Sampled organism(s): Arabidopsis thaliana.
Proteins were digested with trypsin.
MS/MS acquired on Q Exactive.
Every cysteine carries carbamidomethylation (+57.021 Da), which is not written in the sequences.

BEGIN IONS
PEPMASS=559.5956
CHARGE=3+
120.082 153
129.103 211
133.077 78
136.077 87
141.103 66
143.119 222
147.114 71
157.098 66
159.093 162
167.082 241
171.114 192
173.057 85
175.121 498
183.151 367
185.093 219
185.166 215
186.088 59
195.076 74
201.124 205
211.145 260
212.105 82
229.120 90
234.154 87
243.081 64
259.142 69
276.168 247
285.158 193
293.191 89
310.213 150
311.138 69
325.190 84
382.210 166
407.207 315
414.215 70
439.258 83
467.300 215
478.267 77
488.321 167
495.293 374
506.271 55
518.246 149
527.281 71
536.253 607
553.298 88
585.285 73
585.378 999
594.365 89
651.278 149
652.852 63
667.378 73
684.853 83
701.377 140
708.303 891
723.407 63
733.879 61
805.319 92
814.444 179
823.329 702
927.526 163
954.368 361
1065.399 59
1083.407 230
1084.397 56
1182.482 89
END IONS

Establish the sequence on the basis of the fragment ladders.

The precursor has m/z 559.5956 and charge 3+, which gives a neutral mass of 1675.765 Da.

y ladder from the C-terminus, baseline water + proton = 19.018:
y1 175.121: +156.103 = R
y2 276.168: +101.047 = T
y3 407.207: +131.039 = M
y4 536.253: +129.046 = E
y5 651.278: +115.025 = D
y6 708.303: +57.025 = G
y7 823.329: +115.026 = D
y8 954.368: +131.039 = M
y9 1083.407: +129.039 = E
y10 1182.482: +99.075 = V
From the final y ion to the whole peptide (MH+): 494.29 = an open gap

Series: b; read from: N-terminus; start: a proton (1.007):
b2 171.114: +170.107 = a gap that fits A + V, or G + L/I (order open)
b3 285.158: +114.044 = N
b4 382.210: +97.052 = P
b5 495.293: +113.083 = L/I
b6 594.365: +99.072 = V
b7 723.407: +129.042 = E

Result: <170.107>NPLVEMDGDEMTR, incomplete where a mass is shown. Read L as L or I.

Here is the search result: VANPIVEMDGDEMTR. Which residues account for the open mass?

The gap of 170.107 is VA, calculated 170.106.
Peptide mass: 1675.755 Da (calculated).

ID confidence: confident, 99%
Fragment matches:
mz,ion
143.119,a2
171.114,b2
173.057,internal DG
175.121,y1
183.151,internal PI-CO
186.088,internal AN
201.124,internal VE-CO
211.145,internal PI
212.105,internal NP
229.120,internal VE
259.142,y2-NH3
276.168,y2
285.158,b3
310.213,internal PIV
325.190,internal NPI
382.210,b4
407.207,y3
439.258,internal PIVE
467.300,a5
478.267,b5-NH3
495.293,b5
518.246,y4-H2O
536.253,y4
594.365,b6
651.278,y5
708.303,y6
723.407,b7
805.319,y7-H2O
823.329,y7
954.368,y8
1065.399,y9-H2O
1083.407,y9
1182.482,y10